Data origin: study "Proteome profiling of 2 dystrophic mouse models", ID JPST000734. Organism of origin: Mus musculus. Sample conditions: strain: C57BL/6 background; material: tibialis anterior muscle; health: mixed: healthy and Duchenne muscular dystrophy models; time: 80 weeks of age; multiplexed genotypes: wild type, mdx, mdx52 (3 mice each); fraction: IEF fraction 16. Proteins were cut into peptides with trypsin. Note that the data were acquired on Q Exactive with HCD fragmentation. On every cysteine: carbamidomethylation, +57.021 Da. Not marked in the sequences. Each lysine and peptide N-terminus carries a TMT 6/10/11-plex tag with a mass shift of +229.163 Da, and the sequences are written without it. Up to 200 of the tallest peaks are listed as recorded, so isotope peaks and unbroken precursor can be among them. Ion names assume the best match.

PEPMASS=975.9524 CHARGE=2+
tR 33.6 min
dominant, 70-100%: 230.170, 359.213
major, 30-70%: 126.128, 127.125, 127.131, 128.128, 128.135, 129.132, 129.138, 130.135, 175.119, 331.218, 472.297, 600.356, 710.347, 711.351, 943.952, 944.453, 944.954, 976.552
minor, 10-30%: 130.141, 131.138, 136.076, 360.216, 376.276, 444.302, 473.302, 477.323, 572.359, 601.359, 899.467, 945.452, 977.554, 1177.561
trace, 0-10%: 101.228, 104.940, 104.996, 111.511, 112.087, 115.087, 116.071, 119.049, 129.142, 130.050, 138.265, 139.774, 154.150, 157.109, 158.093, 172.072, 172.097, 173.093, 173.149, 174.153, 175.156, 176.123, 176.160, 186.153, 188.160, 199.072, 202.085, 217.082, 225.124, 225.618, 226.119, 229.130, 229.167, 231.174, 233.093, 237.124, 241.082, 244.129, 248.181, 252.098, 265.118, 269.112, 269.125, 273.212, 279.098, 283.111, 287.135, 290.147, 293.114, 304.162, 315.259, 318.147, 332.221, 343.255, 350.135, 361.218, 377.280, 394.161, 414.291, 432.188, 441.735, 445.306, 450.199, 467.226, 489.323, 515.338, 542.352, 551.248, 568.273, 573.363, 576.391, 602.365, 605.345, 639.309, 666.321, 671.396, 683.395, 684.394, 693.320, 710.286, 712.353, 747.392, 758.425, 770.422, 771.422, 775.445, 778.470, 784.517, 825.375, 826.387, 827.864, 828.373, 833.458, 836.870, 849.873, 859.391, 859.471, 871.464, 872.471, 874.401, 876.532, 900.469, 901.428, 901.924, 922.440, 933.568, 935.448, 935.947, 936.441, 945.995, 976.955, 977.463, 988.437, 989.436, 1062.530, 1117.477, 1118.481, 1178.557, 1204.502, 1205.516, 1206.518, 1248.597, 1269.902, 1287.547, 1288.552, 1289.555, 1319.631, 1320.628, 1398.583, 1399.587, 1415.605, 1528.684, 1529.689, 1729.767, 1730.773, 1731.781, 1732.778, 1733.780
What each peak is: 112.09 immonium R-NH3, 126.13 tag reporter, 127.13 tag reporter, 127.13 tag reporter, 128.13 tag reporter, 128.14 tag reporter, 129.13 tag reporter, 129.14 tag reporter, 129.14 tag reporter, 130.14 tag reporter, 130.14 tag reporter, 131.14 tag reporter, 136.08 immonium Y, 157.11 y1-H2O, 158.09 y1-NH3, 173.09 internal AT, 175.12 y1, 176.12 y1 M+1, 199.07 internal SE-H2O, 217.08 internal SE, 226.12 internal AAT-H2O, 230.17 intact tag, 231.17 intact tag M+1, 237.12 internal TY-CO, 244.13 internal AAT, 265.12 internal TY, 279.10 internal YD, 287.14 y2-NH3, 293.11 internal EY, 304.16 y2, 331.22 a1, 332.22 a1 M+1, 350.14 internal YDA, 359.21 b1, 360.22 b1 M+1, 361.22 b1 M+2, 394.16 internal TYE, 444.30 a2, 445.31 a2 M+1, 450.20 y3-NH3, 467.23 y3, 472.30 b2, 473.30 b2 M+1, 551.25 y4-NH3, 568.27 y4, 572.36 a3, 573.36 a3 M+1, 600.36 b3, 601.36 b3 M+1, 602.37 b3 M+2, 639.31 y5, 683.40 b4-CH4SO, 684.39 b4-CH4SO M+1, 693.32 y6-NH3, 710.35 y6, 711.35 y6 M+1, 712.35 y6 M+2, 747.39 b4, 770.42 b5-CH4SO, 771.42 b5-CH4SO M+1, 825.38 y7, 899.47 b6-CH4SO, 900.47 b6-CH4SO M+1, 943.95 prec-CH4SO++, 944.45 prec-CH4SO++ M+1, 944.95 prec-CH4SO++ M+2, 945.45 prec-CH4SO++ M+3, 988.44 y8, 989.44 y8 M+1, 1062.53 b7-CH4SO, 1117.48 y9, 1118.48 y9 M+1, 1177.56 b8-CH4SO, 1178.56 b8-CH4SO M+1, 1204.50 y10, 1248.60 b9-CH4SO, 1287.55 y11-CH4SO, 1288.55 y11-CH4SO M+1, 1289.56 y11-CH4SO M+2, 1319.63 b10-CH4SO, 1415.61 y12-CH4SO, 1528.68 y13-CH4SO, 1529.69 y13-CH4SO M+1
Peptide call: EIQM[+15.9949]SEYDAATYER (near certain)
Mods: oxidation on M4 | Elemental formula: C80[13C]4H128N19[15N]O31S | Calculated mass: 1949.8880 Da | Error: +1.2 ppm | Intensity explained: 79% | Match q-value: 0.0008 | From protein: von Willebrand factor A domain-containing protein 8 (Vwa8, Q8CC88) | Protein positions: 1629-1642 | Taxon: Mus musculus | Precursor neutral mass: 1949.890 Da | Order not shown by the fragments: none